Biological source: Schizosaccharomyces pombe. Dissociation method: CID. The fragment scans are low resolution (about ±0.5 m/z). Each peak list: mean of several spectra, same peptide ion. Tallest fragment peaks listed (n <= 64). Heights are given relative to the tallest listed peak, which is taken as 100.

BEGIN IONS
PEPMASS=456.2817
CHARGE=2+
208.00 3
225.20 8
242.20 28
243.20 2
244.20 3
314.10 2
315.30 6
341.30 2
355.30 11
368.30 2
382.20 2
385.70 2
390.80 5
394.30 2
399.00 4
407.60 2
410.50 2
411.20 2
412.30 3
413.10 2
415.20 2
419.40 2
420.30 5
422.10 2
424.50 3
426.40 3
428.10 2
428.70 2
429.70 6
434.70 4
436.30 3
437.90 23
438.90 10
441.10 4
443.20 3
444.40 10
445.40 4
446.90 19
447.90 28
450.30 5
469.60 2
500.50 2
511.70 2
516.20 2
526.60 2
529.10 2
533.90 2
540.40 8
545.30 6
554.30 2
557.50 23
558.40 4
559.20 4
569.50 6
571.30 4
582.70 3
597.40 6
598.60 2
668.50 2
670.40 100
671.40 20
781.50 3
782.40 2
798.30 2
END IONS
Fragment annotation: y2 +PK at 244.20; y3 +A at 315.30; y4 +E at 444.40; y5 +L at 557.50; y6 +I at 670.40; b2 +LQ at 242.20; b3 +I at 355.30; b5 +LE at 597.40; b6 +A at 668.50; y5-NH3 at 540.40; y7-NH3 at 781.50; b2-NH3 at 225.20; b4-H2O at 450.30; y4+i at 445.40; y5+i at 558.40; b5+i at 598.60; y6+i at 671.40
Putative peptide: LQILEAPK (confidence 0.99)
Modifications: none; Chemical formula: C42H74N10O12; Theoretical neutral mass: 910.5488 Da; Intensity explained: 54%; Cleavages seen: 5 of 7; Source protein: RNA polymerase II assembly factor rtp1 (rtp1, O42977); Protein's organism: Schizosaccharomyces pombe; Residues the ladder does not order: L1-Q2, P7-K8